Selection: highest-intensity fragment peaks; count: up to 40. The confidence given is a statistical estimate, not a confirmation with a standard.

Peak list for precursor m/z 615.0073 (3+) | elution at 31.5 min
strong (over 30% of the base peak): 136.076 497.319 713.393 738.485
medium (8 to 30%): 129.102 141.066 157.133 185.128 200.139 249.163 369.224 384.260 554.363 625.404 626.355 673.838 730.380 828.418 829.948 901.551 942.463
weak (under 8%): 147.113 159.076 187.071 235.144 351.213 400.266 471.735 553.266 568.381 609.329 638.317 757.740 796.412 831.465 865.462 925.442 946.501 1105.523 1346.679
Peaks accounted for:
y1 +K 147.113
y3 +PR 400.266
y4 +P 497.319
y4++ 249.163
y5 +E 626.355
y6 +S 713.393
y7 +D 828.418
y8 +N 942.463
y8++ 471.735
y9 +Y 1105.523
y9++ 553.266
y11++ +GL 638.317
y12++ +A 673.838
y13++ +I 730.380
y15++ +AK 829.948
y16++ +A 865.462
b2 +IA 185.128
b4 +AK 384.260
b6 +IA 568.381
b7 +G 625.404
b8 +L 738.485
b9 +Y 901.551
b12++ +NDS 609.329
y1-H2O 129.102
y8-NH3 925.442
a2 157.133
int(AK) 200.139
int(PPR) 351.213
immonium Y 136.076
Ranking:
1. IAAKIAGLYNDSEPPRK	very strong, 99%
PTMs: none
Calculated monoisotopic mass: 1841.9999 Da
Matched intensity: 87%
Bond coverage: 14 of 16
Source protein: SAGA-associated factor 29 (SGF29, Q96ES7)
Residues: 96-112
Protein's organism: Homo sapiens
Precursor neutral mass: 1842.000 Da
Residues whose order the peaks leave open: A3-K4, P15-R16

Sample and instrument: The sample analysed here came from Homo sapiens. Digestion was done with trypsin. The data were collected using HCD fragmentation.